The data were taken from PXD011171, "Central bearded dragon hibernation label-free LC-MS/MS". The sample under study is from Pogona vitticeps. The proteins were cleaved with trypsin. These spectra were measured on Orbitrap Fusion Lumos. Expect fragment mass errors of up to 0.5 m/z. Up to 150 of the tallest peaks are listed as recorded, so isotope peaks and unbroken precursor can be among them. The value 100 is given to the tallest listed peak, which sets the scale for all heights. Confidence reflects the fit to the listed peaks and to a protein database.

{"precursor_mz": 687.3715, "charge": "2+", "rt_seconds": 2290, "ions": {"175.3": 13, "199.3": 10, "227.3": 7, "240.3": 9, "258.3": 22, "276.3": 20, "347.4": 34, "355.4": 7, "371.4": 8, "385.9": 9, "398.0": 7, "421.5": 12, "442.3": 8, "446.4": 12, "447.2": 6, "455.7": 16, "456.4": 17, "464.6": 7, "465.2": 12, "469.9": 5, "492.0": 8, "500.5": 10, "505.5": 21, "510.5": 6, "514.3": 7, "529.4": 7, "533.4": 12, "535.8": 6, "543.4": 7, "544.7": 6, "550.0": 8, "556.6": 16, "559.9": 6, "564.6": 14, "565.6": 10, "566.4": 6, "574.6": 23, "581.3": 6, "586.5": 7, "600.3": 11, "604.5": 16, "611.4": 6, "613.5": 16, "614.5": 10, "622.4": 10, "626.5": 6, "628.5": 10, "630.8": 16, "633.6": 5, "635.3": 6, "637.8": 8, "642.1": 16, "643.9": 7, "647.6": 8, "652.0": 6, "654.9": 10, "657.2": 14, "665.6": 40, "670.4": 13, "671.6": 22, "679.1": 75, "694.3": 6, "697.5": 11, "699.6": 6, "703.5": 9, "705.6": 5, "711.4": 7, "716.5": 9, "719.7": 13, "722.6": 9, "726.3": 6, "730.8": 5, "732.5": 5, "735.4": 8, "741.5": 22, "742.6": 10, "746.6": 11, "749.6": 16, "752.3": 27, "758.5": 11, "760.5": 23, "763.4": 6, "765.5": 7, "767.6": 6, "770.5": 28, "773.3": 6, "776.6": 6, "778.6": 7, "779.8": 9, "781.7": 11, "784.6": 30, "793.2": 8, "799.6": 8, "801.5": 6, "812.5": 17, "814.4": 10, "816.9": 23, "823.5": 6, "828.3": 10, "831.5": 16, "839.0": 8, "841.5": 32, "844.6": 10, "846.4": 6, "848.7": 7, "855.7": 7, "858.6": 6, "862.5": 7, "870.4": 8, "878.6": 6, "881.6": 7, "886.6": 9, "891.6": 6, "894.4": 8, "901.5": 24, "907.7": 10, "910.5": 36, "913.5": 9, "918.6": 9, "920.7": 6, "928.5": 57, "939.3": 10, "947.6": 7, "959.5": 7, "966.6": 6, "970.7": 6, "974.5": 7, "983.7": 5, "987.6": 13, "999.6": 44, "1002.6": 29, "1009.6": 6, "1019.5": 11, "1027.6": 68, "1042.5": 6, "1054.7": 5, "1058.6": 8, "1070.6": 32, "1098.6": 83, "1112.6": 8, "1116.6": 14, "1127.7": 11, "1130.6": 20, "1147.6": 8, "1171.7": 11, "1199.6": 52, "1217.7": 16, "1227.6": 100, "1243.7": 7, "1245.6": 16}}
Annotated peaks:
  1227.6 b13
  1098.6 b12
  1027.6 b11
  928.5 b10
  910.5 b10-H2O
  347.4 y3
  841.5 b9
  770.5 b8
  760.5 y8
  258.3 b2
  276.3 y2
  831.5 y9
  604.5 y6
  1116.6 y12
  987.6 y11
  533.4 y5
  446.4 y4
  240.3 b2-H2O
  913.5 y10-NH3
  703.5 y7
  543.4 b5
  970.7 y11-NH3
  823.5 b9-H2O
  1009.6 b11-H2O
Best hit: TREGVAGVASVAEK (confidence 99%)
Formula: C57H100N18O21
Precursor mass error: -1.9 ppm
Matched intensity: 31%
Bond coverage: 11 of 13
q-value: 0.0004
Protein: Beta-synuclein (SNCB, A0ABM5FKZ3)
Position in protein: 44-57
Organism: Pogona vitticeps
Neutral mass: 1372.728 Da